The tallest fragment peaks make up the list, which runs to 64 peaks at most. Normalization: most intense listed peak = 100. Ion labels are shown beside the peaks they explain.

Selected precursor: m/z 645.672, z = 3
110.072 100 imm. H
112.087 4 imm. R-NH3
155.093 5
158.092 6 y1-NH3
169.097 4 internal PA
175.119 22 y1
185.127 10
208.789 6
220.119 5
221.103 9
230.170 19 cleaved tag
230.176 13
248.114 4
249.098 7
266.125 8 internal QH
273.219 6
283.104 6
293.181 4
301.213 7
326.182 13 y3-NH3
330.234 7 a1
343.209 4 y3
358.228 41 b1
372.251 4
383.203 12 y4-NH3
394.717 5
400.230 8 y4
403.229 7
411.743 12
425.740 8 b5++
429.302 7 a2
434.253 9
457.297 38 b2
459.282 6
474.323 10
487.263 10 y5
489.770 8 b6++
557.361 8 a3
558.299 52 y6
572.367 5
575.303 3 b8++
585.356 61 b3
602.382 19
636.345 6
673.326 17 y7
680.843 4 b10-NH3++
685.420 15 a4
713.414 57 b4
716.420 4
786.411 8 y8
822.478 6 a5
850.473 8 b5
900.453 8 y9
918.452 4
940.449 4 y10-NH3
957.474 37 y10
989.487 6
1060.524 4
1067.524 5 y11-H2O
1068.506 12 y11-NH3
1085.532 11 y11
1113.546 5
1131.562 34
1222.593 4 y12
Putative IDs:
* (tmt)-QVQQHQGNLDASGPAR	0.99
PTMs: a TMT 6/10/11-plex tag on the N-terminus; Theoretical neutral mass: 1933.9921 Da; Matched intensity: 74%; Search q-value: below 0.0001; Protein: Cytochrome P450 2S1 (CYP2S1, Q96SQ9); Residues: 251-266; Species: Homo sapiens; Neutral mass: 1933.994 Da; Residues the ladder does not order: P14-A15

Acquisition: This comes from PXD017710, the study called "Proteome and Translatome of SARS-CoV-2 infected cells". The sample is from Homo sapiens. Conditions of this sample: run type: fraction series; material: cells; fraction: 3. Peptides were produced with trypsin as the protease. Spectra were acquired by HCD fragmentation; the instrument was Q Exactive HF.